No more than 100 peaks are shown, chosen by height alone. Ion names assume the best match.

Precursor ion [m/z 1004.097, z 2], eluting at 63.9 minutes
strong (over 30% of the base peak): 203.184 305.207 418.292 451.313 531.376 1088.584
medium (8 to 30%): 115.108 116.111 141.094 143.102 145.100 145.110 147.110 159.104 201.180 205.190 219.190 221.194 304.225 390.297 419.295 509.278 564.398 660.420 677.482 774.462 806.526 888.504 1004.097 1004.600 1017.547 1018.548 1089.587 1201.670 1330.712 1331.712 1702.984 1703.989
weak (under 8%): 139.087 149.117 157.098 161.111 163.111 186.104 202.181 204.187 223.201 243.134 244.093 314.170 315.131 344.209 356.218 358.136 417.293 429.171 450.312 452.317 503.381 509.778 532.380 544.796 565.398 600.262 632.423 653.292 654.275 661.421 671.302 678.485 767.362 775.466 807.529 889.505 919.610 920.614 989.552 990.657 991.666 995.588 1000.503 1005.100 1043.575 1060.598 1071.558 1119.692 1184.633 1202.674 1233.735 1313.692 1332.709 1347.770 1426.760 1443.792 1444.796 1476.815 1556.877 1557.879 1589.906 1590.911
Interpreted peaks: tag reporter 115.108; tag reporter 116.111; internal-LE 243.134; internal-EN 244.093; internal-EAL 314.170; internal-NEA 315.131; internal-LEL 356.218; internal-ENN 358.136; a1 390.297; b1 418.292; b1 isotope 419.295; internal-NNEA 429.171; y1 451.313; y1 isotope 452.317; a2 503.381; b2 531.376; b2 isotope 532.380; y2 564.398; y2 isotope 565.398; a3 632.423; b3 660.420; b3 isotope 661.421; y3 677.482; y3 isotope 678.485; b4 774.462; b4 isotope 775.466; y4 806.526; y4 isotope 807.529; b5 888.504; b5 isotope 889.505; y5 919.610; y5 isotope 920.614; a6 989.552; precursor-NH3^2+ 995.588; precursor^2+ 1004.097; precursor^2+ isotope 1004.600; precursor^2+ 2nd isotope 1005.100; b6 1017.547; b6 isotope 1018.548; b7-NH3 1071.558; b7 1088.584; b7 isotope 1089.587; y7 1119.692; b8-NH3 1184.633; b8 1201.670; b8 isotope 1202.674; y8 1233.735; b9-NH3 1313.692; b9 1330.712; b9 isotope 1331.712; b9 2nd isotope 1332.709; y9 1347.770; b10-NH3 1426.760; b10 1443.792; b10 isotope 1444.796; y10 1476.815; b11 1556.877; b11 isotope 1557.879; y11 1589.906; y11 isotope 1590.911
Proposed peptide: (+304.21)-ILENNEALELLK(+304.21)
Match probability: 99%
Mods: an iTRAQ 8-plex tag on the N-terminus and an iTRAQ 8-plex tag on K12; Theoretical neutral mass: 2006.1873 Da; Share of listed intensity explained: 64%; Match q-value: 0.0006; Termini: one end was not made by the enzyme; Residues whose order the peaks leave open: none

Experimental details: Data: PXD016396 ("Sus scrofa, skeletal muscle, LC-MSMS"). Sample from Sus scrofa domesticus. The sample: run type: fraction series; strain: Duroc x Landrace x Large White crossbred; material: longissimus dorsi skeletal muscle; multiplexed diets: control (1.31% lysine), lysine deficiency (0.83% lysine), lysine rescue, pooled reference; fraction: 14. Proteolytic enzyme: trypsin. Instrument: Orbitrap Fusion, HCD.